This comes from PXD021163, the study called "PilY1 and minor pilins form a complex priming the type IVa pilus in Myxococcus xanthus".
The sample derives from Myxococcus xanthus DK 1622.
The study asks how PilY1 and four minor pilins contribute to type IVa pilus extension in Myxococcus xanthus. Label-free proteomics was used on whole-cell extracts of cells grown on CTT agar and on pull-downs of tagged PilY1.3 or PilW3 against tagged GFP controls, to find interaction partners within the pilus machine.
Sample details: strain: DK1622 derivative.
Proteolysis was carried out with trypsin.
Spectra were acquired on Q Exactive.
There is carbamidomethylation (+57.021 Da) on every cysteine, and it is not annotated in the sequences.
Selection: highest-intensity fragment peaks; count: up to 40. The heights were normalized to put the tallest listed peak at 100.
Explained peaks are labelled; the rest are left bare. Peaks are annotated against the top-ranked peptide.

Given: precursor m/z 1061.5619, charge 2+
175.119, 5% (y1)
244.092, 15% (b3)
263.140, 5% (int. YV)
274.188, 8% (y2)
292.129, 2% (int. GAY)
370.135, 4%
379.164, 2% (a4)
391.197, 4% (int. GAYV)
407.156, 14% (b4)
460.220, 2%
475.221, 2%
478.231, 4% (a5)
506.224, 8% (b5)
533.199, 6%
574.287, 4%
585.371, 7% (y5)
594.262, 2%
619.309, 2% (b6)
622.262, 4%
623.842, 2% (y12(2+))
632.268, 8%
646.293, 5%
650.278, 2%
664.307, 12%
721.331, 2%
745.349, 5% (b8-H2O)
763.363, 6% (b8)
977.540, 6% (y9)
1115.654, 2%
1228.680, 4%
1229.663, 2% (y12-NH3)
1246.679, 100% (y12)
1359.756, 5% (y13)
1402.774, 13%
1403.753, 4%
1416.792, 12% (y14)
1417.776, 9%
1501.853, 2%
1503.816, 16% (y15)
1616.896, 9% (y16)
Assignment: DGAYVLSGIPTASGTFPLTVR (confidence 0.99)
Formula: C96H152N24O30 | Calculated mass: 2121.1106 Da | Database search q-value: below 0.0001 | Protein: Ig domain protein (MXAN_5098, Q1D271) | Observed mass: 2121.109 Da